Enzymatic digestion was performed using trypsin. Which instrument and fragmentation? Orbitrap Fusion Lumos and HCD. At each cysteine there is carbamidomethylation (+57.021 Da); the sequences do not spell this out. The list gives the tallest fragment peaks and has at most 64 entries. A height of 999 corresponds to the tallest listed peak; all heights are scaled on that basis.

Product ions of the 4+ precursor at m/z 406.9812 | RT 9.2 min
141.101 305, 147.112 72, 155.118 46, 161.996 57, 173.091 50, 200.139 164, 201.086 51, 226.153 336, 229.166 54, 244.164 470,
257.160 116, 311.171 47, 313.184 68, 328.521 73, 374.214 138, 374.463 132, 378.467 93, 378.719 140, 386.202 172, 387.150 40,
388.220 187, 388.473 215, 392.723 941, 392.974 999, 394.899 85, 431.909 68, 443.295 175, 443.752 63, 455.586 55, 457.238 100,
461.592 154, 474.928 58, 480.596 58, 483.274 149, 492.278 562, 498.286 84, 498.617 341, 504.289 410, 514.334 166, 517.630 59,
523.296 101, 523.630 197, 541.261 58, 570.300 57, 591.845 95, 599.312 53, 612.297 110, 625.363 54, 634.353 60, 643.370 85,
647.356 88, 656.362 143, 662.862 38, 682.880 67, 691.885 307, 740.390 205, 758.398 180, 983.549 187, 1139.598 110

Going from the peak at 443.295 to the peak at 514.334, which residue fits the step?
Gap of 71.039 observed, consistent with residue mass 71.037 for alanine (A).

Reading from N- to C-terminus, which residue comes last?
Lysine, K.

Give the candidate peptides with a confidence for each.
1) K[+114.0429]AEAKPKDEAAKPK (prob. 95%)

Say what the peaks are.
y1+ 147.112 | y2-H2O+ 226.153 | y2+ 244.164 | y6-H2O++ 313.184 | y9+++ 328.521 | int DEAA 387.150 | y11+++ 394.899 | y4+ 443.295 | y8++ 443.752 | y13+++ 461.592 | y9-H2O++ 483.274 | y9++ 492.278 | y5+ 514.334 | int PKDEA 541.261 | y11++ 591.845 | int PKDEAA 612.297 | y6-H2O+ 625.363 | y6+ 643.370 | y12-H2O++ 647.356 | y12++ 656.362 | y13-H2O++ 682.880 | y13++ 691.885 | y7-H2O+ 740.390 | y7+ 758.398 | y9+ 983.549

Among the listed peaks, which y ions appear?
y1, y2, y4, y5, y6, y7, y8, y9, y11, y12 and y13.

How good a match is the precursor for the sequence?
The calculated m/z is 406.9809, so the error is +0.8 ppm.